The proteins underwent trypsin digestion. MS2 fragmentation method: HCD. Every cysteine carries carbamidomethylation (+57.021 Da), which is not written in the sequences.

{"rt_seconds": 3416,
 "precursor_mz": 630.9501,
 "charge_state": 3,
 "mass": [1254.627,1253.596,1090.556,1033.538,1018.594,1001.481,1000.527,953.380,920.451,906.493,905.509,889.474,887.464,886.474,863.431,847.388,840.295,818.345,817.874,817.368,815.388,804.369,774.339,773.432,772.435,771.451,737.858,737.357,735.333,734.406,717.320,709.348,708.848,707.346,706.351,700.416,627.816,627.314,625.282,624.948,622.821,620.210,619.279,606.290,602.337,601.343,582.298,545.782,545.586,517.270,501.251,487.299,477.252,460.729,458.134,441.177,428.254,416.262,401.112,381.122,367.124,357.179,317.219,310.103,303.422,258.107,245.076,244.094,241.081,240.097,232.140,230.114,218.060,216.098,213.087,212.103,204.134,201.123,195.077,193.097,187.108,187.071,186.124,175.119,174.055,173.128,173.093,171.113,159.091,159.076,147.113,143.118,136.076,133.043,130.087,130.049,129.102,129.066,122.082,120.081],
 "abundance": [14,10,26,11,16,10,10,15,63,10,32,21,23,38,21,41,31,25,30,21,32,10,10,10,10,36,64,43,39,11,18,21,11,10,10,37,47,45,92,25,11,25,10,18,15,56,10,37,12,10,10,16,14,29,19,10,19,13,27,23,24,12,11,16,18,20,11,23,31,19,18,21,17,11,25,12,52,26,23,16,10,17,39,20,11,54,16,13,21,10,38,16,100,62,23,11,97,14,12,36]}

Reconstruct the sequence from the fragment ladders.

In neutral form, the 3+ precursor at m/z 630.9501 has a mass of 1889.828 Da.

y-ion ladder, read starting at the C-terminus, from H2O plus a proton (19.018):
y1 147.113: +128.095 = K
y2 204.134: +57.021 = G
y3 317.219: +113.085 = L/I
y4 477.252: +160.033 = C(+57.02)
y5 606.290: +129.038 = E
y6 735.333: +129.043 = E
y7 863.431: +128.098 = K
y8 920.451: +57.020 = G
y9 1033.538: +113.087 = L/I
y10 1090.556: +57.018 = G
MH+ - last y ion: 800.28 = a gap (residues unknown)

Result: [800.28]GLGKEECLGK, incomplete where a mass is shown. I and L are not distinguished.

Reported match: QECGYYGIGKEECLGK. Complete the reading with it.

800.28: QEC[+57.0215]GYY, 800.280 by calculation
The whole peptide comes to 1889.829 Da, against 1889.828 measured.

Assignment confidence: 99%
Assigned peaks: y1 (147.113) | y2 (204.134) | y3 (317.219) | y4 (477.252) | y5 (606.290) | y6 (735.333) | y7 (863.431) | y8 (920.451) | y8^2 (460.729) | y9 (1033.538) | y9^2 (517.270) | y10 (1090.556) | y10^2 (545.782) | y11^2 (627.314) | y12^2 (708.848) | y13^2 (737.357) | y14^2 (817.368) | b2 (258.107) | y1-H2O (129.102) | y1-NH3 (130.087) | y2-H2O (186.124) | y2-NH3 (187.108) | y6-H2O (717.320) | b2-H2O (240.097) | b2-NH3 (241.081) | b3-NH3 (401.112) | b4-NH3 (458.134) | b5-H2O (620.210) | b7-H2O (840.295) | b8-H2O (953.380) | a2 (230.114) | parent-H2O^3 (624.948) | parent-NH3^3 (625.282) | internal CGY (381.122) | internal GYYG (441.177) | imm C(cam) (133.043) | imm Y (136.076) | y11^2 iso1 (627.816) | y13^2 iso1 (737.858) | y14^2 iso1 (817.874)
Apparently also in the isolation window: ADWDAVNAAIGR, 2+, precursor 629.81. Ions: y1 (175.119) | b2 (187.071) | y2 (232.140) | y4 (416.262) | y5 (487.299) | y6 (601.343) | y8 (771.451) | y9 (886.474)